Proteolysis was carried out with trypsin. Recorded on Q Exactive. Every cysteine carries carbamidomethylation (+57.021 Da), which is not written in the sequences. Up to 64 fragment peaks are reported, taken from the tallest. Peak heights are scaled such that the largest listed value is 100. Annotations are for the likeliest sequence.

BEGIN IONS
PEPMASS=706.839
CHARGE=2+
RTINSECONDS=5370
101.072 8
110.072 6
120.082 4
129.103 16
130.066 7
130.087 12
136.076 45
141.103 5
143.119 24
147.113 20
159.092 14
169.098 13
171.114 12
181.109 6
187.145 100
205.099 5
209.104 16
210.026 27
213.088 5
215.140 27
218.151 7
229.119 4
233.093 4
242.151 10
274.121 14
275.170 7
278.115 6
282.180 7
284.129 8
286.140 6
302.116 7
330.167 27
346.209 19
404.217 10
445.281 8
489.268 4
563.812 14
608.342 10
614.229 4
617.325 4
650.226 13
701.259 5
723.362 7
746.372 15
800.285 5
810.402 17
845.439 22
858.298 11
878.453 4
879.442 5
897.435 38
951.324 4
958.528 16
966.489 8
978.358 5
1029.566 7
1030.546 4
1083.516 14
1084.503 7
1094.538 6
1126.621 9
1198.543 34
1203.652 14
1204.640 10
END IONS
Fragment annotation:
187.145 → a2
136.076 → imm Y
897.435 → y9
1198.543 → y11
215.140 → b2
330.167 → b3
147.113 → y1
346.209 → y4
810.402 → y8
129.103 → y1-H2O
1083.516 → y10
274.121 → WS internal
159.092 → imm W
130.087 → y1-NH3
608.342 → y6
445.281 → y5
302.116 → DW internal
218.151 → y2
229.119 → LD internal
Putative peptide: TLDWSSDYVGAAK [99%]
Modifications: none; Molecular formula: C63H93N15O22; Theoretical neutral mass: 1411.6620 Da; Bond coverage: 9 of 12; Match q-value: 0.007